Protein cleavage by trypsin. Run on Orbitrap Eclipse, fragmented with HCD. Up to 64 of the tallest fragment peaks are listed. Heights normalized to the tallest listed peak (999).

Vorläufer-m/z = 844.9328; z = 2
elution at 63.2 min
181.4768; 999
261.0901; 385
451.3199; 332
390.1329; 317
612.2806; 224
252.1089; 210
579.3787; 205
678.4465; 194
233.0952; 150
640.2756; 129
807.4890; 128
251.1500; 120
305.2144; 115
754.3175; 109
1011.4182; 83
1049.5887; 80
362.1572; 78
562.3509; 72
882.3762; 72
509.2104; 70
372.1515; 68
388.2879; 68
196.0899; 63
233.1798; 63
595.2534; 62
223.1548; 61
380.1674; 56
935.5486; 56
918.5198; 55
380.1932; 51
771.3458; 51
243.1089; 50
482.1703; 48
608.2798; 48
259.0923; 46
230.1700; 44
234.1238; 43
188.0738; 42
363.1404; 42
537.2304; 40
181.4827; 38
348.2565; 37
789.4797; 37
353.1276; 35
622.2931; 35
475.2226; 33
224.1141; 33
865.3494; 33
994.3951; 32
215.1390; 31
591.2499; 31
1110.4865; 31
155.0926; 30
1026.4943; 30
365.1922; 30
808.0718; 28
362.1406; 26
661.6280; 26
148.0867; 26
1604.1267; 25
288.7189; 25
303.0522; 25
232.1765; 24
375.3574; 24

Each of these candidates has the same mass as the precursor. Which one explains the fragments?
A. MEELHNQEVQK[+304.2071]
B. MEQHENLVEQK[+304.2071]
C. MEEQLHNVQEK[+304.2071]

Candidate A: MEELHNQEVQK[+304.2071]. b and y ion matches: 13 for A, 6 for B and 5 for C.

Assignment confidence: secure
Peak annotations: internal-LH-28 (223.1548), internal-HN-28 (224.1141), a2 (233.0952), internal-NQ (243.1089), internal-LH (251.1500), internal-HN (252.1089), internal-EE (259.0923), b2 (261.0901), cleaved tag (305.2144), a3 (362.1406), internal-LHN (365.1922), internal-NQE (372.1515), internal-HNQ (380.1674), internal-ELH (380.1932), b3 (390.1329), y1 (451.3199), internal-HNQE (509.2104), y2-17 (562.3509), y2 (579.3787), a5 (612.2806), b5 (640.2756), y3 (678.4465), b6 (754.3175), y4-18 (789.4797), y4 (807.4890), b7-17 (865.3494), b7 (882.3762), y5-17 (918.5198), y5 (935.5486), b8-17 (994.3951), b8 (1011.4182), y6 (1049.5887), b9 (1110.4865)